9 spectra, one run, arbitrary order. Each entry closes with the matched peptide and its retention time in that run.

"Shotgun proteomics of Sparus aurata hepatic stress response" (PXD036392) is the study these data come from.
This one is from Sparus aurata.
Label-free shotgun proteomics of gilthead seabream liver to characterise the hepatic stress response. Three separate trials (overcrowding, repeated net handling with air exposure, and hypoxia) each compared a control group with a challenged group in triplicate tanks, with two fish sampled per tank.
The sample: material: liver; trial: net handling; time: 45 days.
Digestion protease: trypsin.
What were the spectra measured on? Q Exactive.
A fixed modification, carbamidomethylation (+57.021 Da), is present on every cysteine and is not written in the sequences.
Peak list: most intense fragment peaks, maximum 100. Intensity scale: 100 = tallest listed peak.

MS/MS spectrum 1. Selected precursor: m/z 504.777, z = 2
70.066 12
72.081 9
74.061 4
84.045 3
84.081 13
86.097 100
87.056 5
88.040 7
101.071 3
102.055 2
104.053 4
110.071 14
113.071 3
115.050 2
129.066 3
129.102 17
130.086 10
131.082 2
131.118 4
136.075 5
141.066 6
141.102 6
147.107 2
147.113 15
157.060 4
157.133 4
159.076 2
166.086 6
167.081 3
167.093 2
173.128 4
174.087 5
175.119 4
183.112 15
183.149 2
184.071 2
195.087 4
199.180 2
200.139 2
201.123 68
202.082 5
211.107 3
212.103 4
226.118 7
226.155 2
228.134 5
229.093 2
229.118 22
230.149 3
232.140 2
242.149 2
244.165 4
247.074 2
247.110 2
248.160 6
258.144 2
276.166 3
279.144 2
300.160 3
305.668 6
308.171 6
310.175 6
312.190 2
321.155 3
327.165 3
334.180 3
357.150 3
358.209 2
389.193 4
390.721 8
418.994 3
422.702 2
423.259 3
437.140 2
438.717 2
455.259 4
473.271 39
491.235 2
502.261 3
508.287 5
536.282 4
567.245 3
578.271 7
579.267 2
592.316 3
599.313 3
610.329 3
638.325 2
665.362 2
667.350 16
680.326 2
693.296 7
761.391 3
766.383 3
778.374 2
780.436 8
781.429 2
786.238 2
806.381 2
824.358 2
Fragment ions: P immonium at 70.066, T immonium at 74.061, Q-NH3 immonium at 84.045, K-NH3 immonium at 84.081, L/I immonium at 86.097, a1 at 88.040, Q immonium at 101.071, H immonium at 110.071, y1-H2O at 129.102, y1-NH3 at 130.086, y1 at 147.113, int. GH-CO at 167.093, int. GH at 195.087, a2 at 201.123, b2-H2O at 211.107, int. PQ at 226.118, y4-H2O^2 at 228.134, b2 at 229.118, y2-H2O at 230.149, y2 at 248.160, y5^2 at 305.668, int. LGH at 308.171, int. PQT at 327.165, y6^2 at 334.180, y3-H2O at 358.209, y7^2 at 390.721, y4-H2O at 455.259, y4 at 473.271, a5 at 508.287, b5 at 536.282, y5-H2O at 592.316, y5 at 610.329, y6 at 667.350, b7 at 761.391, y7 at 780.436
Putative IDs:
1. DLLGHPQTK, probability 99%
Retention time: 24.5 min

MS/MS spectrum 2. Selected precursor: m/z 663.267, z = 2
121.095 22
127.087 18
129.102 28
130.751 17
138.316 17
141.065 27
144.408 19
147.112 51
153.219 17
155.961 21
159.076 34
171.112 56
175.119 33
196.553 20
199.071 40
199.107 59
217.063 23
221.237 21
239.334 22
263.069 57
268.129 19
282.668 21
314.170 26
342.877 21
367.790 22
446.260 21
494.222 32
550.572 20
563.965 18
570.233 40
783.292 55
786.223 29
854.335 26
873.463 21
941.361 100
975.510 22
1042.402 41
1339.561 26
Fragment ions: a2 at 159.076, y1 at 175.119, y4 at 494.222, y10^2 at 570.233, y6 at 783.292, y7 at 854.335, y8 at 941.361, y9 at 1042.402
Putative IDs:
1. GEPTSACEMMGR, probability 99%
Retention time: 38.8 min

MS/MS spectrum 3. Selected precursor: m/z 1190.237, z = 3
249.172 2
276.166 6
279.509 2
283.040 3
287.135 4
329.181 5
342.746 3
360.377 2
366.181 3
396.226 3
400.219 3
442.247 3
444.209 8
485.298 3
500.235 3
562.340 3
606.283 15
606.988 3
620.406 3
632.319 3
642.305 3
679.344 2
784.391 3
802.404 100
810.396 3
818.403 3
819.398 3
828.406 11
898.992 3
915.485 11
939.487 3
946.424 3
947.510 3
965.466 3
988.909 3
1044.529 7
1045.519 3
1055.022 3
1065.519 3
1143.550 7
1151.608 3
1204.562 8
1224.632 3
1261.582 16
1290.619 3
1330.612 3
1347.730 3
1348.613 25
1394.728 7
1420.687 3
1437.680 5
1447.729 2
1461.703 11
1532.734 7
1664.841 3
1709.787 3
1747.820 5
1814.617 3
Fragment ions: y2 at 276.166, int. SQA at 287.135, b3 at 329.181, int. FFA at 366.181, int. ISQA at 400.219, b4 at 444.209, int. PTSVD at 500.235, y5 at 606.283, b6 at 642.305, y7-H2O at 784.391, y7 at 802.404, b8-H2O at 810.396, b8 at 828.406, y8 at 915.485, y9 at 1044.529, b11 at 1143.550, y10 at 1204.562, y11 at 1261.582, b12 at 1290.619, y12-H2O at 1330.612, y12 at 1348.613, y26^2 at 1420.687, b13 at 1437.680, y13 at 1461.703, y14 at 1532.734, y16 at 1747.820
Putative IDs:
1. SQLDPTSVDSLFFAAEISQAISGCEIPVSNETR, probability 99%
Retention time: 149.9 min

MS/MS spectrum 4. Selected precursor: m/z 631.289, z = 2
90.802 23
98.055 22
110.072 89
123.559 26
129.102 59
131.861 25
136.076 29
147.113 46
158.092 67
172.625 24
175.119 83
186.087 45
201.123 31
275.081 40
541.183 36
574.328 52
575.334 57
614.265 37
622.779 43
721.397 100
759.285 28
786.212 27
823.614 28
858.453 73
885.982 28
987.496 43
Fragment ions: H immonium at 110.072, y1-NH3 at 158.092, y1 at 175.119, b2 at 275.081, b4 at 541.183, y5 at 574.328, p-NH3^2 at 622.779, y6 at 721.397, b6 at 759.285, y7 at 858.453, y8 at 987.496
Putative IDs:
1. NCEHFATNLR, probability 99%
Retention time: 27.0 min

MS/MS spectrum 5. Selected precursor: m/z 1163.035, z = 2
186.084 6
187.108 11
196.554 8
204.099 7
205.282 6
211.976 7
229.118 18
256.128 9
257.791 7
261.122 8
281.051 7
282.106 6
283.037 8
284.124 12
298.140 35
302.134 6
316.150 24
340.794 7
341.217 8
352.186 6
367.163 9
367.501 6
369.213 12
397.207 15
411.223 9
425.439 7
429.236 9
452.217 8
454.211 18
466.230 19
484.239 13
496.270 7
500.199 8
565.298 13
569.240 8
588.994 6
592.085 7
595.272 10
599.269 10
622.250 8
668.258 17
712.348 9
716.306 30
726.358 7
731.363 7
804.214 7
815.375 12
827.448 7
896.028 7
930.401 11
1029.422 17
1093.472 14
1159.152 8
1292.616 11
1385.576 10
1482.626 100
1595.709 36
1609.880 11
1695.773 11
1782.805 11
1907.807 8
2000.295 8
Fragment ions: int. SV at 187.108, b2 at 229.118, int. PY at 261.122, int. DSV-H2O at 284.124, b3-H2O at 298.140, int. DSV at 302.134, b3 at 316.150, b4-H2O at 397.207, int. ESVL at 429.236, y3 at 454.211, y4 at 569.240, int. PYEYD at 668.258, b7-H2O at 712.348, y5 at 716.306, y6 at 815.375, y7 at 930.401, y8 at 1093.472, y10 at 1385.576, y11 at 1482.626, y12 at 1595.709
Putative IDs:
1. LDSVESVLPYEYDVFDFCK, probability 99%
Retention time: 145.4 min

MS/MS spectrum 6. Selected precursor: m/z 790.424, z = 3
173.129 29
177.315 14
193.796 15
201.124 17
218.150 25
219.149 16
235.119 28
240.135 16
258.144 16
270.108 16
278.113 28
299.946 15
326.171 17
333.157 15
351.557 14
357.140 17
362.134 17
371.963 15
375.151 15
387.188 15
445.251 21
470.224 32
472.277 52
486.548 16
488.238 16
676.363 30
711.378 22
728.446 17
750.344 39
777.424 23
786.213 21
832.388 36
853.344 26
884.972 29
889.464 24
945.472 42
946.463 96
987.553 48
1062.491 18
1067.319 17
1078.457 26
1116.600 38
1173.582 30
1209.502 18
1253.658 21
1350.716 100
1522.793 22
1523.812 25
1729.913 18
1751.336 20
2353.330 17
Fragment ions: a2 at 173.129, b2 at 201.124, b3-H2O at 240.135, b3 at 258.144, int. SGET at 375.151, b4 at 387.188, y4 at 445.251, b5-H2O at 470.224, b5 at 488.238, y14^2 at 711.378, y7 at 728.446, y17^2 at 884.972, y10 at 987.553, b11 at 1116.600, b12 at 1253.658, y13 at 1350.716, y15 at 1522.793
Putative IDs:
1. ISGETIFVTAPHEATSGIIGVNR, probability 99%
Further peaks fit a co-eluting peptide: GGYMEVINMDPEVK (2+), giving b3 at 278.113, y4 at 472.277, y7 at 832.388, y8 at 945.472, y10 at 1173.582
Retention time: 101.7 min

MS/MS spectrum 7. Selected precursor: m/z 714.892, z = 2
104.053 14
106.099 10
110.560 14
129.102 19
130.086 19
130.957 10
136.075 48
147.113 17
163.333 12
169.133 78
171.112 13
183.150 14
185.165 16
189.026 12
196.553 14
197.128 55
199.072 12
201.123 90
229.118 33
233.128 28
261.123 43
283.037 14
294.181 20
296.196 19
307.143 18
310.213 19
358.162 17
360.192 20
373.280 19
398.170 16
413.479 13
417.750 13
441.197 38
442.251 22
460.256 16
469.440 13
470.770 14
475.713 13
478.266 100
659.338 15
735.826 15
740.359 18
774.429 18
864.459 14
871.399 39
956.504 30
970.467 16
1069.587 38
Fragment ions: y1-H2O at 129.102, y1-NH3 at 130.086, Y immonium at 136.075, y1 at 147.113, a2 at 233.128, b2 at 261.123, int. PVL at 310.213, b3 at 360.192, y3 at 373.280, int. YYA at 398.170, b6 at 659.338, y8 at 956.504, y9 at 1069.587
Putative IDs:
1. YPVLGEYYALLK, probability 99%
Further peaks fit a co-eluting peptide: DLETVMFDPSFK (2+), giving b2 at 229.118, y2 at 294.181, b3 at 358.162, y4 at 478.266, y6 at 740.359, y7 at 871.399, y8 at 970.467
Retention time: 131.5 min

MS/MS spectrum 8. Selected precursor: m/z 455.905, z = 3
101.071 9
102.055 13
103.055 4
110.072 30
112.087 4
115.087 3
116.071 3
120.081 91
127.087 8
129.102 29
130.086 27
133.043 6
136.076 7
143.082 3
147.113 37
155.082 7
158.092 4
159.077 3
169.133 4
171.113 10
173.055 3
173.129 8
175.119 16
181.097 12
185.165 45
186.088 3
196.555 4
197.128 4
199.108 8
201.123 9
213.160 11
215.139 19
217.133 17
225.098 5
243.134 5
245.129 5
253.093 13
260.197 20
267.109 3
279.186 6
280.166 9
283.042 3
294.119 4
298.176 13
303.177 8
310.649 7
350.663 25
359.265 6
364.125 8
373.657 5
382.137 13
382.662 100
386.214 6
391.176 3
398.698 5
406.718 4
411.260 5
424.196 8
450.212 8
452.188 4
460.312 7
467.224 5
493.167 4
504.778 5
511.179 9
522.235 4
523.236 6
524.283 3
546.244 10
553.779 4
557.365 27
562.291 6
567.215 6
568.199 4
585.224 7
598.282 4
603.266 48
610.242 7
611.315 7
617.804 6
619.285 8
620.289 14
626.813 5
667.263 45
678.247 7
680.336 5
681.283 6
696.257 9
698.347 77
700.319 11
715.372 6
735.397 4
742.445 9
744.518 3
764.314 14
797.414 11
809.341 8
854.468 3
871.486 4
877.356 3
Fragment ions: Q immonium at 101.071, E immonium at 102.055, H immonium at 110.072, y1-H2O at 129.102, y1-NH3 at 130.086, y1 at 147.113, a2 at 215.139, b2 at 243.134, y2 at 260.197, y5^2 at 279.186, int. PTV-H2O at 280.166, int. PTV at 298.176, y3 at 359.265, int. EDH-H2O at 364.125, int. EDH at 382.137, int. PTVL at 411.260, int. HEGQ at 452.188, y4 at 460.312, y9^2 at 504.778, int. EDHE at 511.179, y10-NH3^2 at 553.779, y5 at 557.365, y10^2 at 562.291, y11-H2O^2 at 617.804, y11^2 at 626.813, b6 at 681.283, y7 at 742.445, b7 at 809.341, y8-NH3 at 854.468, y8 at 871.486
Putative IDs:
1. LEDHEGQPTVLK, probability 99%
Retention time: 26.4 min

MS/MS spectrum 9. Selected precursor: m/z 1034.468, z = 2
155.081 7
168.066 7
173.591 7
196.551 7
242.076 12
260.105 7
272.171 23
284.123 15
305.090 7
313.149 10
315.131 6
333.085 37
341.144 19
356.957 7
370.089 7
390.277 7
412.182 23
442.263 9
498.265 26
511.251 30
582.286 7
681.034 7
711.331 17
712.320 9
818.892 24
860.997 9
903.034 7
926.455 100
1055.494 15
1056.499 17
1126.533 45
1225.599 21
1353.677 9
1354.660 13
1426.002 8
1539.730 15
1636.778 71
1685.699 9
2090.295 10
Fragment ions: int. PG at 155.081, int. CV at 260.105, y2 at 272.171, int. PGE at 284.123, a3 at 305.090, int. GEQ at 315.131, b3 at 333.085, int. PGEQ at 412.182, y4 at 498.265, int. PGEQV at 511.251, int. PGEQVA at 582.286, y6-NH3 at 711.331, y15^2 at 818.892, y8 at 926.455, y9 at 1055.494, y9 M+1 at 1056.499, y10 at 1126.533, y11 at 1225.599, y14 at 1539.730, y15 at 1636.778
Putative IDs:
1. GDCVPGEQVAEPTTEPEPR, probability 99%
Retention time: 53.5 min